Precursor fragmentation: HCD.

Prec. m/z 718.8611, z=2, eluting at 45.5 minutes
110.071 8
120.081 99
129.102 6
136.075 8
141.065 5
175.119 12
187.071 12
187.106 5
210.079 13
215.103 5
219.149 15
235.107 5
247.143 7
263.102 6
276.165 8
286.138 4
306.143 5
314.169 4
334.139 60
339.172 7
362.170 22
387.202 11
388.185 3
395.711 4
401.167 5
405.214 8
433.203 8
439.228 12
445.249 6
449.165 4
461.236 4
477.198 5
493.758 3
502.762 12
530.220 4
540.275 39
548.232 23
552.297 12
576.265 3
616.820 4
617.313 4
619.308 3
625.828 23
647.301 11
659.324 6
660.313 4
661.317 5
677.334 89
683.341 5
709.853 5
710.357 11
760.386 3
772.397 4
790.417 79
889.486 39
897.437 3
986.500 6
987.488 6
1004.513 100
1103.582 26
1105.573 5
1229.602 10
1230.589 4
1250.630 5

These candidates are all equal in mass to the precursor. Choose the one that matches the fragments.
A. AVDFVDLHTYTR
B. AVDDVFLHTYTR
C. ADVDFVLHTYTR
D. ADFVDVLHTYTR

D, peptide ADFVDVLHTYTR. Matched b and y ions: 15 for A, 13 for B, 19 for C and 22 for D.

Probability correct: 99%
What each peak is:
175.119	y1
276.165	y2
439.228	y3
540.275	y4
677.334	y5
790.417	y6
395.711	y6(2+)
889.486	y7
445.249	y7(2+)
1004.513	y8
502.762	y8(2+)
1103.582	y9
552.297	y9(2+)
625.828	y10(2+)
683.341	y11(2+)
187.071	b2
334.139	b3
433.203	b4
548.232	b5
647.301	b6
760.386	b7
897.437	b8
659.324	y5-H2O
660.313	y5-NH3
387.202	y6-NH3(2+)
986.500	y8-H2O
987.488	y8-NH3
493.758	y8-H2O(2+)
616.820	y10-H2O(2+)
617.313	y10-NH3(2+)
530.220	b5-H2O
306.143	a3
405.214	a4
619.308	a6
709.853	precursor-H2O(2+)
187.106	int(VD-CO)
215.103	int(VD)
219.149	int(FV-CO)
235.107	int(DF-CO)
247.143	int(FV)
263.102	int(DF)
314.169	int(VDV)
362.170	int(DFV)
461.236	int(FVDV)
477.198	int(DFVD)
110.071	Imm-H
120.081	Imm-F
136.075	Imm-Y